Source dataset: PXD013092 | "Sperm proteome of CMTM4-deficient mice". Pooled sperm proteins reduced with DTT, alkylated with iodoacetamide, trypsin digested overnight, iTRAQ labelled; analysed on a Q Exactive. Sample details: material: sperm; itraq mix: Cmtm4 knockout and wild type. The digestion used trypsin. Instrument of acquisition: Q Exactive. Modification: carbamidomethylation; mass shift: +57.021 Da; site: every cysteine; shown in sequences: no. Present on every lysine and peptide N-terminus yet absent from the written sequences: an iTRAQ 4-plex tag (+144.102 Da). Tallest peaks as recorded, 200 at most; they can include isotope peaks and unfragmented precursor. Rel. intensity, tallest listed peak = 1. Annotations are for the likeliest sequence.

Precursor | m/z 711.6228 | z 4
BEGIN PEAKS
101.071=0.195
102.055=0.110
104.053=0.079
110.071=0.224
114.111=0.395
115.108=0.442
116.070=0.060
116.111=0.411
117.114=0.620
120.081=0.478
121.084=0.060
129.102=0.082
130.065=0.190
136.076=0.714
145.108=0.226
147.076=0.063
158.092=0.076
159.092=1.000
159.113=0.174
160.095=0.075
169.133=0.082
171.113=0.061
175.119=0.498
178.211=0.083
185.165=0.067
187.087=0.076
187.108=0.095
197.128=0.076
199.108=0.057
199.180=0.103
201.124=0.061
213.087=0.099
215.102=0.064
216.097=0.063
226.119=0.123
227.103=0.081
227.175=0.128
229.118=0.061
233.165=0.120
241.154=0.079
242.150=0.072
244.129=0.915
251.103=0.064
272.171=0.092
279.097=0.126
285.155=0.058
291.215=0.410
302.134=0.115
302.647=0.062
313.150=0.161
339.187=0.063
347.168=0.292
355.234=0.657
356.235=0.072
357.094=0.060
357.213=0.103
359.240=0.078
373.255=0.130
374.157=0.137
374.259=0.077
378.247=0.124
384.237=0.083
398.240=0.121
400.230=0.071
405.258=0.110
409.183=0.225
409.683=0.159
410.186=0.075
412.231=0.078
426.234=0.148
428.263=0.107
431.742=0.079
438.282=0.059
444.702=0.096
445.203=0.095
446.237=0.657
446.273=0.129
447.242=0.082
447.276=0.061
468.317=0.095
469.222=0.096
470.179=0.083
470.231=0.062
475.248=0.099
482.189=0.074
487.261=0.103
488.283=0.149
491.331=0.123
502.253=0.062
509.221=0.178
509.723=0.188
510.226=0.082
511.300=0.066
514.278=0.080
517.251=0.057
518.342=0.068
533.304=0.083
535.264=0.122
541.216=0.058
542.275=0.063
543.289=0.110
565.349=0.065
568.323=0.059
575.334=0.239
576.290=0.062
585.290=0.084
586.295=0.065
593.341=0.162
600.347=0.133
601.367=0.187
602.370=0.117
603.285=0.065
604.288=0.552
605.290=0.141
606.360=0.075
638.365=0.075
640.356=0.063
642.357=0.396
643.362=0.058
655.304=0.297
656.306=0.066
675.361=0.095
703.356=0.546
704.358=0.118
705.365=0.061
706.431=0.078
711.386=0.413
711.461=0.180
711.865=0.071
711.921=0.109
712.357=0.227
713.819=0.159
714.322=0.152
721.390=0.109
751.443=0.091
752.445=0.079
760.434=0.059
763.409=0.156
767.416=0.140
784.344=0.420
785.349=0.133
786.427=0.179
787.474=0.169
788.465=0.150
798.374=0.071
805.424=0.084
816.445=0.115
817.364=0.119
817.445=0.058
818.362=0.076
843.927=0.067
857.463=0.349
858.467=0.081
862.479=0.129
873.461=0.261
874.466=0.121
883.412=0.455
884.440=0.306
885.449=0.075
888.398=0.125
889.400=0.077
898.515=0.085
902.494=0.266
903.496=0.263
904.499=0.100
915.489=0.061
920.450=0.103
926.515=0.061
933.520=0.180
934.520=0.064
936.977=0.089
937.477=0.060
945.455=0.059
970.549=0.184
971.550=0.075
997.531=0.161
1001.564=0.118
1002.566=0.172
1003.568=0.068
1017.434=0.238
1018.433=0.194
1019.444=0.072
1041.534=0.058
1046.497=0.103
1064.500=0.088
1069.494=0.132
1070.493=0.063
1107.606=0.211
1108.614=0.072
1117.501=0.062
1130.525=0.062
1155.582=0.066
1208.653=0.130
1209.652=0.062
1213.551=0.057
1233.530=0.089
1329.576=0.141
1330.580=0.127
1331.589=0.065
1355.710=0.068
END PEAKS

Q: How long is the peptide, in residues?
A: It has 24 residues.

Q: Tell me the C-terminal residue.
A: R, that is, arginine.

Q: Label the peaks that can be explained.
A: y(1) +R at 175.12, y(2) +P at 272.17, y(4) +NT at 487.26, y(5) +I at 600.35, y(6) +W at 786.43, y(7) +A at 857.46, y(8) +L at 970.55, y(9) +H at 1107.61, y(10) +T at 1208.65, y(11) +F at 1355.71, b(3) +LGC at 475.25, b(4) +E at 604.29, b(5) +V at 703.36, b(6) +L at 816.45, b(7) +G at 873.46, y(1)-NH3 at 158.09, y(4)-NH3 at 470.23, y(15)-NH3++ at 884.44, a(4) at 576.29, a(5) at 675.36, internal GVS-H2O at 226.12, internal GVS at 244.13, internal SVD at 302.13, internal NTP at 313.15, internal LGVS at 357.21, internal INTP at 426.23, imm Q at 101.07, imm E at 102.06, imm H at 110.07, imm F at 120.08, imm W at 159.09, whole tag at 145.11, tag reporter at 114.11, tag reporter at 115.11, tag reporter at 116.11, tag reporter at 117.11, imm F isotope at 121.08, imm W isotope at 160.10, b(4) isotope at 605.29, b(5) isotope at 704.36, b(5) 2nd isotope at 705.37, b(6) isotope at 817.45, y(7) isotope at 858.47, b(7) isotope at 874.47, y(8) isotope at 971.55, y(9) isotope at 1108.61, y(10) isotope at 1209.65

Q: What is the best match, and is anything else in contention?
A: LGCEVLGVSVDSQFTHLAWINTPR
Match confidence: high, 99%